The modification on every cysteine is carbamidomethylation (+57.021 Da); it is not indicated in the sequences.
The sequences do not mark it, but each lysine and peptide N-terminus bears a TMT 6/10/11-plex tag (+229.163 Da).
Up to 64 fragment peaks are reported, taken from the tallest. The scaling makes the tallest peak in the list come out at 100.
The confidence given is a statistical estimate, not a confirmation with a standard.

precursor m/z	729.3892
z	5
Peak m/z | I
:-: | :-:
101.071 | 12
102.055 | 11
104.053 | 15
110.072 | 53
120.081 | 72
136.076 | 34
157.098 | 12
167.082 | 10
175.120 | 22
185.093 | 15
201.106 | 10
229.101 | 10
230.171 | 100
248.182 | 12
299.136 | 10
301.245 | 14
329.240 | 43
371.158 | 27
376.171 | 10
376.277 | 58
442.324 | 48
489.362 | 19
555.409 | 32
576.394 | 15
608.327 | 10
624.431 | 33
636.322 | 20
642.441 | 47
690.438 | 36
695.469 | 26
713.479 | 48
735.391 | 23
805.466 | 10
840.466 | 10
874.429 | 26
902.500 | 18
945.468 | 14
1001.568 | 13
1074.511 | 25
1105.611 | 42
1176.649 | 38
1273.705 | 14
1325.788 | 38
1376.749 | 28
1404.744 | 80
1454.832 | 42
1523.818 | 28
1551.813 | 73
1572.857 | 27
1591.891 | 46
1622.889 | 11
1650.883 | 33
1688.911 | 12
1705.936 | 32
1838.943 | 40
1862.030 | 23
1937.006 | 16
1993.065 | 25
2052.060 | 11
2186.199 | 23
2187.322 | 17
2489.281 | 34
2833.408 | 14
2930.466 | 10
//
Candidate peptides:
* VIISAPSADAPMFVMGVNHEKYDNSLK plus a sodium ion in place of a proton (+21.982 Da), site not determined (fairly confident)
From protein: Glyceraldehyde-3-phosphate dehydrogenase (GAPDH, P04406); Position in protein: 119-145; Organism: Homo sapiens; Neutral mass: 3641.910 Da
Peaks accounted for: 376.277 y1+, 489.362 y2+, 576.394 y3+, 690.438 y4+, 805.466 y5+, 1325.788 y7+, 1454.832 y8+, 1591.891 y9+, 1705.936 y10+, 1862.030 y12+, 1993.065 y13+, 2833.408 y21+, 2930.466 y22+, 329.240 b1+, 442.324 b2+, 555.409 b3+, 642.441 b4+, 713.479 b5+, 1105.611 b9+, 1176.649 b10+, 1273.705 b11+, 1404.744 b12+, 1551.813 b13+, 1650.883 b14+, 1838.943 b16+, 2052.060 b18+, 1688.911 y10-NH3+, 624.431 b4-H2O+, 695.469 b5-H2O+, 301.245 a1+, 1376.749 a12+, 1523.818 a13+, 1622.889 a14+, 157.098 int GV, 167.082 int PS-H2O, 185.093 int PS, 201.106 int PM-CO, 229.101 int PM, 376.171 int PMF, 102.055 imm(E), 104.053 imm(M), 110.072 imm(H), 120.081 imm(F), 136.076 imm(Y), 230.171 whole tag

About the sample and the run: organism=Homo sapiens. Sample conditions: strain: iPSC line with NKX2-1 GFP and SFTPC tdTomato reporters; material: iPSC-derived alveolar epithelial type 2 cells; genotype: doxycycline-inducible KRAS G12D in AAVS1; extract: whole proteome; tmt mix: doxycycline vs vehicle. Cleavage enzyme: trypsin. The instrument used was Q Exactive HF-X. Note that fragments of known charge are reported as if singly charged.